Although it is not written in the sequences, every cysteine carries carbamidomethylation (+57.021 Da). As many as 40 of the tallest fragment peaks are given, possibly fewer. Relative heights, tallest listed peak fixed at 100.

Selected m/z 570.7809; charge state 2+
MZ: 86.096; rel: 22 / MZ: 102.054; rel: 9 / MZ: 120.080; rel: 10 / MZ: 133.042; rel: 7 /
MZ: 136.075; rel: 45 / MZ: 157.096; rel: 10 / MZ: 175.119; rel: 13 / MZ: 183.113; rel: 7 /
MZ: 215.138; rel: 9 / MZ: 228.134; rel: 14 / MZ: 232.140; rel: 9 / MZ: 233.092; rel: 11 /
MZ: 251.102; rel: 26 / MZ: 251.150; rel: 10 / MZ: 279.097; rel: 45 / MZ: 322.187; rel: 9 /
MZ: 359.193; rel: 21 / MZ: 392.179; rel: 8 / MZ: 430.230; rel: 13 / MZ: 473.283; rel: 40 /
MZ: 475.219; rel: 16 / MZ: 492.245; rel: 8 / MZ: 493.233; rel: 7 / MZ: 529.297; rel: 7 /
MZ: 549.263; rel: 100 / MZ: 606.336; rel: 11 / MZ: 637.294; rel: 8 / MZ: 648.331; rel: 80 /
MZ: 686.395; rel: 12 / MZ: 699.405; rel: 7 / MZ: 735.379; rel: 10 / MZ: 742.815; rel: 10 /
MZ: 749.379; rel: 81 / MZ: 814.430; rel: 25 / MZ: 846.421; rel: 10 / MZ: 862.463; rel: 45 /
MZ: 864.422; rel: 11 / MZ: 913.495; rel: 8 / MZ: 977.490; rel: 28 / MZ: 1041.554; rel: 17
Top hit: YDLTVGTSER [99%]
PTMs: none
Molecular formula: C48H77N13O19
Precursor mass error: +1.2 ppm
Explained intensity: 68%
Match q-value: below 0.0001
Protein match: RNA methyltransferase (TGME49_285950, S8F8I2)
Neutral mass: 1139.547 Da
Residues the ladder does not order: T7-E9
Labelled peaks:
175.119  y1
492.245  y4
549.263  y5
648.331  y6
749.379  y7
862.463  y8
977.490  y9
279.097  b2
392.179  b3
493.233  b4
475.219  b4-H2O
251.102  a2
157.096  int(VG)
215.138  int(LT)
359.193  int(TVGT)
86.096  immonium L/I
102.054  immonium E
136.075  immonium Y

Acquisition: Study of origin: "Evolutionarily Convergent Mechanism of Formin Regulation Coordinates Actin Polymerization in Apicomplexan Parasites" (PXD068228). Sample organism: Toxoplasma gondii ME49. Experimental condition: strain: ME49; extract: in-gel tryptic digest. Digestion of the proteins employed trypsin. Spectra were acquired on Orbitrap Eclipse.